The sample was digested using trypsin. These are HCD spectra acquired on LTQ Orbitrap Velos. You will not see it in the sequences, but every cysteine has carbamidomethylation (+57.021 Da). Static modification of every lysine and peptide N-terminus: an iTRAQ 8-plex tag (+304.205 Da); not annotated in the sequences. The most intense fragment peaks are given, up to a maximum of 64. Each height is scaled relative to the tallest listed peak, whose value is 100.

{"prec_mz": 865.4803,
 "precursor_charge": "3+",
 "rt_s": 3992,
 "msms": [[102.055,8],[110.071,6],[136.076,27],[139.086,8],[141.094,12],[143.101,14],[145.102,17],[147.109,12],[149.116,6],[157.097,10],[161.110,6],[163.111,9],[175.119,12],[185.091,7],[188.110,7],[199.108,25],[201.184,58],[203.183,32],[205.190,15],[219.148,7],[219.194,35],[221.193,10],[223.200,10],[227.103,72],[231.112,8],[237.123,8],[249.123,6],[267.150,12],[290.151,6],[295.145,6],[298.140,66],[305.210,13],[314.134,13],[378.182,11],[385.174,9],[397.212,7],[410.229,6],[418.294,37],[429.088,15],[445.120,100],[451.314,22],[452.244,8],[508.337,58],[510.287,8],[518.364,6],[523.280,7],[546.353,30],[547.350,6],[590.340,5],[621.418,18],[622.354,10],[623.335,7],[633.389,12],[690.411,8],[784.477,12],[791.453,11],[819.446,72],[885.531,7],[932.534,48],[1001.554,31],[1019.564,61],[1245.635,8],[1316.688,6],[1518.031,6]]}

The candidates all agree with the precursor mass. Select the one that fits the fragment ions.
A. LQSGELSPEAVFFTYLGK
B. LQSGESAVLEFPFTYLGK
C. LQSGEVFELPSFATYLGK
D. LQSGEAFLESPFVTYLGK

A (LQSGELSPEAVFFTYLGK).

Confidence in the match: high, 99%
Marked peaks:
| m/z | ion |
|---|---|
| 819.446 | b5 |
| 298.140 | int(PEA) |
| 1019.564 | b7 |
| 508.337 | y2 |
| 932.534 | b6 |
| 418.294 | b1 |
| 1001.554 | b7-H2O |
| 546.353 | b2 |
| 136.076 | imm Y |
| 451.314 | y1 |
| 621.418 | y3 |
| 305.210 | cleaved tag |
| 314.134 | int(SPE) |
| 633.389 | b3 |
| 784.477 | y4 |
| 791.453 | a5 |
| 385.174 | int(SPEA) |
| 1245.635 | b9 |
| 690.411 | b4 |
| 102.055 | imm E |
| 885.531 | y5 |
| 397.212 | int(PEAV) |
| 547.350 | b2 13C |
| 518.364 | a2 |
| 1316.688 | b10 |
| 590.340 | y7 2+ |